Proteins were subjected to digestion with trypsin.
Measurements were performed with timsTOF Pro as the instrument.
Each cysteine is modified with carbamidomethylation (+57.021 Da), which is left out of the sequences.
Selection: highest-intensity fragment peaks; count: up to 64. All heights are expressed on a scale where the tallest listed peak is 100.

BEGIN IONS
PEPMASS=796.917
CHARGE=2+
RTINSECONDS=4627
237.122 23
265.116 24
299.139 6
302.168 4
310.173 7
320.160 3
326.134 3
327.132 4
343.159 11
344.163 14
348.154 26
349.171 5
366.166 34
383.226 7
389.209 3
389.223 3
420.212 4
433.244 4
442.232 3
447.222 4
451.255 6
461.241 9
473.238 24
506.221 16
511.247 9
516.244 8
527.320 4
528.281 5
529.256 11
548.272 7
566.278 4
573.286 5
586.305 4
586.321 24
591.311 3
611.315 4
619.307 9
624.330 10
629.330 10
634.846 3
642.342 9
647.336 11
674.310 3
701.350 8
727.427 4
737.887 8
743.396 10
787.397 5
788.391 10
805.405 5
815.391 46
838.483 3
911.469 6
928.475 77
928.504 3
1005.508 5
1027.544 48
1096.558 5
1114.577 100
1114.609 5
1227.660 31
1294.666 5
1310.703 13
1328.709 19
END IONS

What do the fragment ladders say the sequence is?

Precursor: m/z 796.917; charge: 2+; neutral mass: 1591.819 Da.

The y ladder begins at 19.018 (water plus a proton) and is read from the C-terminus:
y2 310.173: +291.155 = maybe K + Y; order not shown
y3 473.238: +163.065 = Y
y4 586.321: +113.083 = L/I
y5 701.350: +115.029 = D
y6 815.391: +114.041 = N
y7 928.475: +113.084 = L/I
y8 1027.544: +99.069 = V
y9 1114.577: +87.033 = S
y10 1227.660: +113.083 = L/I
y11 1328.709: +101.049 = T
From the last y ion to the intact peptide (MH+): 264.12 = maybe T + Y; order not shown

b series read N-terminus first; origin at a proton (1.007):
b2 265.116: +264.109 = maybe T + Y; order not shown
b3 366.166: +101.050 = T
b5 566.278: +200.112 = maybe L/I + S, or T + V; order not shown

These steps get as far as (264.109 Da)TLSVLNDLY(291.155 Da), leaving the gaps open. Any L could be I.

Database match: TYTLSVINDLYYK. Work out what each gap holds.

264.109: TY, 264.111 by calculation
291.155: YK, 291.158 by calculation
Peptide mass: 1591.813 Da (calculated).

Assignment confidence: 0.99
Ion assignments: 310.173: y2 | 473.238: y3 | 586.321: y4 | 701.350: y5 | 815.391: y6 | 928.475: y7 | 1027.544: y8 | 1114.577: y9 | 1227.660: y10 | 1328.709: y11 | 265.116: b2 | 366.166: b3 | 566.278: b5 | 1096.558: y9-H2O | 1310.703: y11-H2O | 348.154: b3-H2O | 461.241: b4-H2O | 548.272: b5-H2O | 647.336: b6-H2O | 237.122: a2 | 788.391: parent-NH3(2+) | 299.139: internal YY-CO | 302.168: internal TLS | 327.132: internal YY | 343.159: internal IND | 506.221: internal NDLY